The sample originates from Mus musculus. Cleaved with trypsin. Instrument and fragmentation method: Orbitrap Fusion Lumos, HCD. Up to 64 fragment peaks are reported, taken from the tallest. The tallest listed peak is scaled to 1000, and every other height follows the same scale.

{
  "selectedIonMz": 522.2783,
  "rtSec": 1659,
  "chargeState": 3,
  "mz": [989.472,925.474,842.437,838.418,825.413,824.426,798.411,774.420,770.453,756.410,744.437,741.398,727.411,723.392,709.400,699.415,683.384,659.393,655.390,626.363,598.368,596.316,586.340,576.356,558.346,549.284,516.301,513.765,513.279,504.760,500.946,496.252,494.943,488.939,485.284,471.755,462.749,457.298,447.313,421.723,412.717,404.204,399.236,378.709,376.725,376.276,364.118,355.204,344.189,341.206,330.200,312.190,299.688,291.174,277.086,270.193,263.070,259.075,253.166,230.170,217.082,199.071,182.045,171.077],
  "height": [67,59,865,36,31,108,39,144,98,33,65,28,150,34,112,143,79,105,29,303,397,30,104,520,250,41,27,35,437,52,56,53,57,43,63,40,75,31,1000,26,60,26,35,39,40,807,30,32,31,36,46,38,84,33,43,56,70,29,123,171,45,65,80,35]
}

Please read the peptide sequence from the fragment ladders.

The precursor at m/z 522.2783 with charge 3+ has a neutral mass of 1563.813 Da.

y series read C-terminus first; origin at water plus a proton (19.018):
y1 376.276: +357.258 = K(+229.16)
y2 447.313: +71.037 = A
y3 576.356: +129.043 = E
y4 723.392: +147.036 = M(+15.99)
y5 838.418: +115.026 = D
The last y ion falls 726.40 short of MH+, which corresponds to a stretch of undetermined residues

b ions in order from the N-terminus, measured from a proton (1.007):
b2 270.193: +269.186 = a gap that fits L/I + R (order open)
b3 399.236: +129.043 = E
b4 513.279: +114.043 = N
b5 626.363: +113.084 = L/I
b6 727.411: +101.048 = T
b7 842.437: +115.026 = D
b8 989.472: +147.035 = M(+15.99)
The last b ion falls 557.34 short of MH+ minus water, which corresponds to a stretch of undetermined residues

These steps get as far as {269.186}ENLTDM(+15.99)EAK(+229.16), leaving the gaps open. I and L are not distinguished.

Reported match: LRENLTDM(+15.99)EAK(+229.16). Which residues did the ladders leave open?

LR weighs 269.185, for the gap of 269.186.
Calculated mass 1563.813 Da; observed 1563.813 Da.

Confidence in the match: 99%
Fragment annotation:
ion	m/z
y1+	376.276
y2+	447.313
y3+	576.356
y4+	723.392
y5+	838.418
b2+	270.193
b3+	399.236
b4+	513.279
b5+	626.363
b6+	727.411
b7+	842.437
b7++	421.723
b8+	989.472
y3-H2O+	558.346
y4-CH4SO+	659.393
y5-CH4SO+	774.420
b2-NH3+	253.166
b4-NH3+	496.252
b6-H2O+	709.400
b6-H2O++	355.204
b7-H2O+	824.426
b7-NH3+	825.413
b7-H2O++	412.717
b8-CH4SO+	925.474
a4+	485.284
a5+	598.368
a6+	699.415
precursor-CH4SO+++	500.946
int. TD-H2O	199.071
int. TD	217.082
int. M(+15.99)E-H2O	259.075
int. DM(+15.99)	263.070
int. M(+15.99)E	277.086
int. TDM(+15.99)	364.118
whole tag	230.170